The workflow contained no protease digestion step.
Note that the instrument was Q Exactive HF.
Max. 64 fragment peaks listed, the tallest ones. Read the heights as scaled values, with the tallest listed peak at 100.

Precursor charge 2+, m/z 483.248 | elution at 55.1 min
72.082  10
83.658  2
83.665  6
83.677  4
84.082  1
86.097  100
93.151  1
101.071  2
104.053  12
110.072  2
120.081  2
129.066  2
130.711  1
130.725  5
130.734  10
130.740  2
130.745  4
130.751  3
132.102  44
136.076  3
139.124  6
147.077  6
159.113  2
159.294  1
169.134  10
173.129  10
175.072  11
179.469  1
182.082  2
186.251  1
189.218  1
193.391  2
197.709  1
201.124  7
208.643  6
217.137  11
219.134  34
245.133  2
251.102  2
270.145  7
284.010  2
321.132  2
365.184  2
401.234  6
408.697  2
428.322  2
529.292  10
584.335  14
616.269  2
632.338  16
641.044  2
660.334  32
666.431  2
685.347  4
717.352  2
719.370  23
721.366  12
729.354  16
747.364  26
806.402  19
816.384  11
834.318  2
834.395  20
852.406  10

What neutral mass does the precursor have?
964.481 Da, found by subtracting 1.00728 from the m/z and multiplying the difference by 2.

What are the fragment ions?
132.102 (y1), 219.134 (y2), 721.366 (y7), 852.406 (y8), 245.133 (b2), 401.234 (b3), 529.292 (b5), 660.334 (b6), 747.364 (b7), 834.395 (b8), 201.124 (y2-H2O), 729.354 (b7-H2O), 365.184 (b7-H2O++), 816.384 (b8-H2O), 408.697 (b8-H2O++), 217.137 (a2), 632.338 (a6), 719.370 (a7), 806.402 (a8), 101.071 (int AG-CO), 129.066 (int AG), 147.077 (int SS-CO), 175.072 (int SS), 86.097 (imm. L/I), 104.053 (imm. M)

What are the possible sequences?
IMRAGMSSL
Certainty: near certain, 99%

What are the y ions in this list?
y1, y2, y7 and y8.

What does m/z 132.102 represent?
The peak at m/z 132.102 is y1: the last residue (L), charge 1+.

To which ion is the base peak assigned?
m/z: 86.097 | Ion: imm. L/I | Description: the immonium ion of leucine or isoleucine